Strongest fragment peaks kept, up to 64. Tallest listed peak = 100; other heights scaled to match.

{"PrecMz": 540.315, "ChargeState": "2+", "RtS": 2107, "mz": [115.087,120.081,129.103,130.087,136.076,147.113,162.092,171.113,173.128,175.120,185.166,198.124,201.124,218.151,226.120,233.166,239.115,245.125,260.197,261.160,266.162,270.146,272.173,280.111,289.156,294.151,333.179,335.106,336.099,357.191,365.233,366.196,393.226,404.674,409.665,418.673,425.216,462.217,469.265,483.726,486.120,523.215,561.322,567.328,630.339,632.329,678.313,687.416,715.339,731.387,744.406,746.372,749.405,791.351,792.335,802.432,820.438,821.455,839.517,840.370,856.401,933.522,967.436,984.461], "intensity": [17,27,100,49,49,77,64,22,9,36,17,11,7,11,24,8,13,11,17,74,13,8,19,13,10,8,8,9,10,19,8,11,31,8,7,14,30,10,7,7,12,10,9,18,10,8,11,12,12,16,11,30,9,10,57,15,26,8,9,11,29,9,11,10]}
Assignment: H(+57.02)VVPASTALK
Probability correct: 0.60
Competing matches: (+57.02)-HVVPASTALK - 0.10
These differ only in where the modification sits.
Peak labels (best match): y(1)-H2O at 129.103; y(1)-NH3 at 130.087; y(1) at 147.113; y(2) at 260.197; a(2) at 266.162; b(2) at 294.151; a(3) at 365.233; b(7)-H2O 2+ at 366.196; b(3) at 393.226; b(5) at 561.322; b(6)-H2O at 630.339; y(7) at 687.416; b(7)-H2O at 731.387; b(7) at 749.405; b(8)-H2O at 802.432; b(8) at 820.438; b(9) at 933.522

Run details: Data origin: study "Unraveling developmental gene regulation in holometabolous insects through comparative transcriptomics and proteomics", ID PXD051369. Sample origin: Bombyx mori. Proteins were subjected to digestion with trypsin. The fragmentation method was HCD, and the measurements were made on Orbitrap Exploris 480.